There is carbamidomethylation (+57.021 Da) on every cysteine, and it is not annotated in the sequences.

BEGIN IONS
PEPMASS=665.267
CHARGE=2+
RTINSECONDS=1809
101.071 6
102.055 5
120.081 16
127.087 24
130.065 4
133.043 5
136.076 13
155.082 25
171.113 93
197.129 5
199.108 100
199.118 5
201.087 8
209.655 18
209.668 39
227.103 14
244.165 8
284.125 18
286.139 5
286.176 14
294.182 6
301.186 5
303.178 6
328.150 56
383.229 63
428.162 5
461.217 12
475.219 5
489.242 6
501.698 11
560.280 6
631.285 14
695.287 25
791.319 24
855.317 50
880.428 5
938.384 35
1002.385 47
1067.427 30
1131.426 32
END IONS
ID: (+26)-TAEFCSM(ox)CGPK 80%
Measured neutral mass: 1328.519 Da
Ion assignments:
199.11: b2
171.11: a2
328.15: b3
855.32: y7
1002.39: y8
938.38: y8-64
1131.43: y9
1067.43: y9-64
155.08: GP internal
695.29: y6
127.09: GP-28 internal
791.32: y7-64
120.08: immonium F
631.29: y6-64
461.22: y4
501.70: y8^2+
244.17: y2
201.09: AE internal
133.04: immonium C(cam)
301.19: y3
102.06: immonium E
475.22: b4
428.16: y7^2+

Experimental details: The origin of the sample is Synechocystis sp. PCC 6803 substr. GT-I. Cleavage enzyme: trypsin. Instrument: Q Exactive HF, HCD.